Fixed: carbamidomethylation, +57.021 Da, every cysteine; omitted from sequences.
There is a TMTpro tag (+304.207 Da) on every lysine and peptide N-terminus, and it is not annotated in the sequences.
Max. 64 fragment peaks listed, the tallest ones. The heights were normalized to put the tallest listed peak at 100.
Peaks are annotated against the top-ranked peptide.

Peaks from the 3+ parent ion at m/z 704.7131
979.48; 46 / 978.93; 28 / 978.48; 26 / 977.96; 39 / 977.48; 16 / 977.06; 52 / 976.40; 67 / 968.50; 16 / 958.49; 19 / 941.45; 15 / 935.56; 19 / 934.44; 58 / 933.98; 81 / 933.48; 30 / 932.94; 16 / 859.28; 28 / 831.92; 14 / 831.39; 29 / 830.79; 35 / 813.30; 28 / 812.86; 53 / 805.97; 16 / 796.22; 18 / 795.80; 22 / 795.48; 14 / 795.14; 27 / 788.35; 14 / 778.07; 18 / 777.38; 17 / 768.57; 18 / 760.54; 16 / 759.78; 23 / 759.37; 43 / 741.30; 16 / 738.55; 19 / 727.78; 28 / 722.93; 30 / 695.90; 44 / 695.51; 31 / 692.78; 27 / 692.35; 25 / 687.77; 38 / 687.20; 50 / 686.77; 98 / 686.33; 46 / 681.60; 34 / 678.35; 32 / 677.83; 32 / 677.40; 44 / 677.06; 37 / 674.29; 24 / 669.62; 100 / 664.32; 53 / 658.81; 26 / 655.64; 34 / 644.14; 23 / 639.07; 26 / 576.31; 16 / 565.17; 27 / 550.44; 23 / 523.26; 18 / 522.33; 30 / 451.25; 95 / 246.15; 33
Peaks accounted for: y2 at 246.15 | y7 at 759.37 | b7++ at 576.31 | b9++ at 677.40 | b10++ at 727.78 | b11++ at 777.38 | b12++ at 812.86 | b14++ at 933.98 | b5-NH3 at 978.48 | b11-H2O++ at 768.57
Likeliest peptide: IREEYGVSDTVALEAR, highly likely, 90%
PTMs: only the fixed ones
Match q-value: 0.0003

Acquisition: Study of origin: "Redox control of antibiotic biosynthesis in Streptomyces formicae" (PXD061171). Taxonomy: Streptomyces formicae. Sample conditions: material: whole-cell biomass; medium: SFM agar; time: 5 days growth. Digested with trypsin. Acquired on Orbitrap Eclipse with CID. Fragment masses are of low resolution, good to about 0.5 m/z.